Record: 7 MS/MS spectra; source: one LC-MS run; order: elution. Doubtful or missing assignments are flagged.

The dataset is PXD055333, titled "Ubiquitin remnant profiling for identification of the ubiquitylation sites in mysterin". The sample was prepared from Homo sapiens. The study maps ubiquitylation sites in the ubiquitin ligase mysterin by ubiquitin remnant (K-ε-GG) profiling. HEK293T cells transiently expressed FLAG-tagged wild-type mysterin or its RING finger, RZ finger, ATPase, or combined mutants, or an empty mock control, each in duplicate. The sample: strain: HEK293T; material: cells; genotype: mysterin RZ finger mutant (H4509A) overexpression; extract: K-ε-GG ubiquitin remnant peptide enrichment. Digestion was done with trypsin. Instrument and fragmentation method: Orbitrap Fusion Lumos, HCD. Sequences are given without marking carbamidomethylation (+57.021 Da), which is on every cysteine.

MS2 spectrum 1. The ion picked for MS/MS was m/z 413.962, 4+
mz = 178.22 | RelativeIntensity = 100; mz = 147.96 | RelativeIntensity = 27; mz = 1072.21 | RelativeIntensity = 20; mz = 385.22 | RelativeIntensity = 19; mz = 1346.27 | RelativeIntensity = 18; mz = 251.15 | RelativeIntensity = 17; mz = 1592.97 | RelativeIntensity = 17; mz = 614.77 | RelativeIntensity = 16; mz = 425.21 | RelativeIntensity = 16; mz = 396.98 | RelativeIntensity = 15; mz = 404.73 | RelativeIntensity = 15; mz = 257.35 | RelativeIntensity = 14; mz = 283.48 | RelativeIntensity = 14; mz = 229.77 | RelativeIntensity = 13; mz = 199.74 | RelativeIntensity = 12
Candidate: LHGQLGHGDK(+114.04)ASYR [0.40]; or another sequence or form [0.60]
Explained peaks: {"b2": 251.15, "y3": 425.21}

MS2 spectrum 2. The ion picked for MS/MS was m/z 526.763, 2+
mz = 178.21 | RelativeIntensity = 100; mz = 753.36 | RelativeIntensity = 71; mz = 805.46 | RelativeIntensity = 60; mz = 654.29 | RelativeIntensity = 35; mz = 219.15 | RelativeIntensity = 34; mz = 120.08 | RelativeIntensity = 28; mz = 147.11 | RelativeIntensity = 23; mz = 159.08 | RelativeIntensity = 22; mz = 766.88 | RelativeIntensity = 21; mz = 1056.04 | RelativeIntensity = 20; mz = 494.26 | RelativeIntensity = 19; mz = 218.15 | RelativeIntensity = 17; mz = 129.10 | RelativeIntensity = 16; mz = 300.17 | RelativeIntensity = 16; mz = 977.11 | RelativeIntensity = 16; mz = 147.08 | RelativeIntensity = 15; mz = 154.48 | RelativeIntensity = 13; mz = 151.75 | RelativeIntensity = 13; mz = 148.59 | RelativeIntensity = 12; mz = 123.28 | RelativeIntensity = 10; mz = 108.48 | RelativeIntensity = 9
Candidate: GK(+114.04)VCFEAK [0.99]
Explained peaks: {"y6": 753.36, "y5": 654.29, "immonium F": 120.08, "y1": 147.11, "y4": 494.26, "y2": 218.15, "y1-H2O": 129.10, "b2": 300.17}

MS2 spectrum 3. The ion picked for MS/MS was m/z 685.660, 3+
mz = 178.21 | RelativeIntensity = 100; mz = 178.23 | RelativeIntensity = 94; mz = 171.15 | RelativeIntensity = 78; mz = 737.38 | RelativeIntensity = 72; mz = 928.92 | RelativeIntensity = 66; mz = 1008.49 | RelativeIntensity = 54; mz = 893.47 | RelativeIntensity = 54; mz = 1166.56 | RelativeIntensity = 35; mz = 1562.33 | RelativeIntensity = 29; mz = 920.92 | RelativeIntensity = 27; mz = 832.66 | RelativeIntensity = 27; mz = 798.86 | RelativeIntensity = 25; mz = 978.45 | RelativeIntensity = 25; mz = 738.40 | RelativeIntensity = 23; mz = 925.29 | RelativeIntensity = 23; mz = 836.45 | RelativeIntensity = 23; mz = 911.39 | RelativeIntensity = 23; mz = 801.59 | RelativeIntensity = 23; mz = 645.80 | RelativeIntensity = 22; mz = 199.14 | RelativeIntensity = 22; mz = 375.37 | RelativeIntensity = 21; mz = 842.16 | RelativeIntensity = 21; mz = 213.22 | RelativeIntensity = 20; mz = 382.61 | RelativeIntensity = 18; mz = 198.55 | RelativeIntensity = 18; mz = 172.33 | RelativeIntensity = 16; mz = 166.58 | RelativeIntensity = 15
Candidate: VVK(+114.04)QCCGTDGVEANYIK [0.90]
Explained peaks: {"a2": 171.15, "y6": 737.38, "y15++": 928.92, "y9": 1008.49, "y8": 893.47, "y11": 1166.56, "y14-H2O++": 798.86, "y16++": 978.45, "y7": 836.45, "b2": 199.14}

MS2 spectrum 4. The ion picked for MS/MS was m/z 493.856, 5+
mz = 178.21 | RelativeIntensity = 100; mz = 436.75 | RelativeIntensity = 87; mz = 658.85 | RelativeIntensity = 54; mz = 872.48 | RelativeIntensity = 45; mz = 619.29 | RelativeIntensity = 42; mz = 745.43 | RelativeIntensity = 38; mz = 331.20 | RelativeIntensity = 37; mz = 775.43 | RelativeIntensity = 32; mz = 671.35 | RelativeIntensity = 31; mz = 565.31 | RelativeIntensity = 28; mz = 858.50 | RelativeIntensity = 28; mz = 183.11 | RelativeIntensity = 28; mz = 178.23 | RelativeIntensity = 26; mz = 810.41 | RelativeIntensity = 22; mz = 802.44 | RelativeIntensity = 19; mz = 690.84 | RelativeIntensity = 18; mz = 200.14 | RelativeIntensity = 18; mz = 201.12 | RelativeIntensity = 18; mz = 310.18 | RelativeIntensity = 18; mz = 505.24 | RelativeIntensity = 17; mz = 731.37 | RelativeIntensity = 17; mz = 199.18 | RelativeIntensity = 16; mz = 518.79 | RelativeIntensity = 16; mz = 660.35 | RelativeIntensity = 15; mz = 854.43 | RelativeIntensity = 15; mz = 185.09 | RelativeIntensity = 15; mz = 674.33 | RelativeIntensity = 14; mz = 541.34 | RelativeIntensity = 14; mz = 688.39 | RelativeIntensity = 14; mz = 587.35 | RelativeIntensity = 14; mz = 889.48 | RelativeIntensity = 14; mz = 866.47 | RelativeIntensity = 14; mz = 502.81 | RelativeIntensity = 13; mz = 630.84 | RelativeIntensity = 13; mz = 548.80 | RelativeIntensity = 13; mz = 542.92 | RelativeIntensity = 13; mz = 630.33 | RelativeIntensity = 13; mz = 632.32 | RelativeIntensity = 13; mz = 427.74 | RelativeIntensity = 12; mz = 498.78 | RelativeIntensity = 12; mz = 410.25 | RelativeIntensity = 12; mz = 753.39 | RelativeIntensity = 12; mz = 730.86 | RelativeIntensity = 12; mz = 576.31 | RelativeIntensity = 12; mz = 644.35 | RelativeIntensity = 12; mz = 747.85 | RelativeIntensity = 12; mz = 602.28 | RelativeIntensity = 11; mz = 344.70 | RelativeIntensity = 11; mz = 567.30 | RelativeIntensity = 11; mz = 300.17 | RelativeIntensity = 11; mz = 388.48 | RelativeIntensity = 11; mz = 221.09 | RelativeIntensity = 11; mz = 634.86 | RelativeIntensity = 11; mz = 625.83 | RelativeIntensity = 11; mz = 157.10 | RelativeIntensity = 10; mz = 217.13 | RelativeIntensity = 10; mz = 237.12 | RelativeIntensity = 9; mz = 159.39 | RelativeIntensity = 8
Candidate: K(+114.04)GFGDPFSGKDPFVPSSAAKPSK [0.85]; or KGFGDPFSGK(+114.04)DPFVPSSAAKPSK [0.05]
Positional isomers that this scan does not fully resolve.
Explained peaks under the best match: {"y9++": 436.75, "y9": 872.48, "b5": 619.29, "y3": 331.20, "y8": 775.43, "b12++": 674.33, "y7": 688.39, "y17-H2O++": 866.47, "y9-H2O++": 427.74, "b13++": 747.85, "y7++": 344.70, "b2": 300.17, "y3-H2O++": 157.10}

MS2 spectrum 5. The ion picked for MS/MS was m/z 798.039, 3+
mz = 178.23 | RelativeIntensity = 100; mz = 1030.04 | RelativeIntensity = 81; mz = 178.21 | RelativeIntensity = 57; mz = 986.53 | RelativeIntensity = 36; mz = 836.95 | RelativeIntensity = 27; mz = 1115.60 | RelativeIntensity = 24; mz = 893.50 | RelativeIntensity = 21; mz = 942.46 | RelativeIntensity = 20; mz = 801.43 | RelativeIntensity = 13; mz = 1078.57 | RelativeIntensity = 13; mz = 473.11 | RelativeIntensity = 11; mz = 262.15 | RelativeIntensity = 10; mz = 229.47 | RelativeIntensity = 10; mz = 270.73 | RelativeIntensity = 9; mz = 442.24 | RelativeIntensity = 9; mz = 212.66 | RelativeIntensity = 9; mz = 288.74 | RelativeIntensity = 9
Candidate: not identified

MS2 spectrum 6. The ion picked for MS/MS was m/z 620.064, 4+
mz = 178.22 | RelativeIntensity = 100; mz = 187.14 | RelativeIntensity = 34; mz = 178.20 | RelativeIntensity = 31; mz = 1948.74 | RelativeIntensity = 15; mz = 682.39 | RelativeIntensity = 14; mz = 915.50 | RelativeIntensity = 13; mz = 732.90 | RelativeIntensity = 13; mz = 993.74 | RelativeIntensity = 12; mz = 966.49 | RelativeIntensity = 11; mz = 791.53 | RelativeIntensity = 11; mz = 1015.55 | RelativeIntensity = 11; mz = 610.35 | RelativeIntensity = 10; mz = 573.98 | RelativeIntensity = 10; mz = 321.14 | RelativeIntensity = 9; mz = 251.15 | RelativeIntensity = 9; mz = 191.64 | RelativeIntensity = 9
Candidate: none found

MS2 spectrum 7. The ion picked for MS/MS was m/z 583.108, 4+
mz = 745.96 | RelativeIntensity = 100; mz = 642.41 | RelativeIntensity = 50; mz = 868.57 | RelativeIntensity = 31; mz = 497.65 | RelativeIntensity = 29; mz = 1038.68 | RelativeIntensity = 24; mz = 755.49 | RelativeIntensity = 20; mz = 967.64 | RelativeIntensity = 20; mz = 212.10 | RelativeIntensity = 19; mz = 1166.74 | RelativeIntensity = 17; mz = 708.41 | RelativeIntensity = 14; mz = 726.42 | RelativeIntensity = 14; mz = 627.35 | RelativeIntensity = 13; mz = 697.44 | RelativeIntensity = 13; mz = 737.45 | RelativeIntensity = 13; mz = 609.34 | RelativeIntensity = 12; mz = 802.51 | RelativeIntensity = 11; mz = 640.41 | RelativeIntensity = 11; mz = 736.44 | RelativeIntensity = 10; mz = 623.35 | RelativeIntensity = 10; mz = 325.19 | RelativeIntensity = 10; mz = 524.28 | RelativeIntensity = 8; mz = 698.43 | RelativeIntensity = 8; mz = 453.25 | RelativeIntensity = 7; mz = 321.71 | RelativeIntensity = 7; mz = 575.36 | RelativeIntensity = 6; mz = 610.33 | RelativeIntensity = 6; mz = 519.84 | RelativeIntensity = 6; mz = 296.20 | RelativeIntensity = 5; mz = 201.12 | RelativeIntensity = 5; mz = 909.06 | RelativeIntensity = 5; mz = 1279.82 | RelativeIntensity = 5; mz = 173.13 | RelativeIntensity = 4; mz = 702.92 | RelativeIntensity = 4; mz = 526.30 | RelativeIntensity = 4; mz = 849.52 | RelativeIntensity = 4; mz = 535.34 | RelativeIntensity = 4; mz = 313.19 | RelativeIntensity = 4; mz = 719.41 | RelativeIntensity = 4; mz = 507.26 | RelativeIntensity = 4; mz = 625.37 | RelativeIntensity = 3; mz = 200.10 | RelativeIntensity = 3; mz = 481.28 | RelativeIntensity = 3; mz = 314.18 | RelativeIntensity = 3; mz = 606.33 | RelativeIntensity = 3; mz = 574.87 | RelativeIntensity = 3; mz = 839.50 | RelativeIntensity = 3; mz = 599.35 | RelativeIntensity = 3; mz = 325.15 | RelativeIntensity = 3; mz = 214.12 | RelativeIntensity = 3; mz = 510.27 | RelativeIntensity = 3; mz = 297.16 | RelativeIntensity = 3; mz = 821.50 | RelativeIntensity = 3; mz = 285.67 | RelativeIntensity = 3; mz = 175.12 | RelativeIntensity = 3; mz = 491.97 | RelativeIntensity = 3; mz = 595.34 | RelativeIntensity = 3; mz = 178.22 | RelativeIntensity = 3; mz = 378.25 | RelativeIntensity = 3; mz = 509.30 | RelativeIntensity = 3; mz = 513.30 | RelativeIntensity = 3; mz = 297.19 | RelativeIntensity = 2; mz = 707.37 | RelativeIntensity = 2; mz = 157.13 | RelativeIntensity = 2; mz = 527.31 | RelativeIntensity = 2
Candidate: no reliable match